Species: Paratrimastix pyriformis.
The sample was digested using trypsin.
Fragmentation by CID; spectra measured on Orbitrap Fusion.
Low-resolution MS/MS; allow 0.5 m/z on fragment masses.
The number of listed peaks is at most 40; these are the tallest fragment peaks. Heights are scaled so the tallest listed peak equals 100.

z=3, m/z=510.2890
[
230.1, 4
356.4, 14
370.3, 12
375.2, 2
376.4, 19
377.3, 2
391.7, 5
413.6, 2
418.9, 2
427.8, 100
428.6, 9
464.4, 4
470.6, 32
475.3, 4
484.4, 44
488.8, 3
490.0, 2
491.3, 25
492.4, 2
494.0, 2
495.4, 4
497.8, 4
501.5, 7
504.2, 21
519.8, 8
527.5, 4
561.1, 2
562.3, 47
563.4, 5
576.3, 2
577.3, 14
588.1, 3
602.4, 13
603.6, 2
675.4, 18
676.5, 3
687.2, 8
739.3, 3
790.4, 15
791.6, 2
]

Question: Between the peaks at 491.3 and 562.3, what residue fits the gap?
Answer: A gap of 71.0 fits alanine (A), residue mass 71.0.

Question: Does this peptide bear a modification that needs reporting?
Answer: Yes, the peptide has a TMT 6/10/11-plex tag on the N-terminus and a TMT 6/10/11-plex tag on K9.

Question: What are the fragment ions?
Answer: y1 at 376.4; y2 at 491.3; y3 at 562.3; y4 at 675.4; y5 at 790.4; y6^2 at 464.4; b3 at 602.4; b4 at 739.3; b4^2 at 370.3; b5^2 at 427.8; b6^2 at 484.4; b7^2 at 519.8; b8^2 at 577.3; b6-H2O^2 at 475.3; precursor-H2O^3 at 504.2; y1 13C at 377.3; y2 13C at 492.4; y3 13C at 563.4; y4 13C at 676.5; y5 13C at 791.6

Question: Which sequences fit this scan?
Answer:
1) (+229.16)-LQMHDIADK(+229.16) (high)

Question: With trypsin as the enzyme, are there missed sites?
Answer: Zero.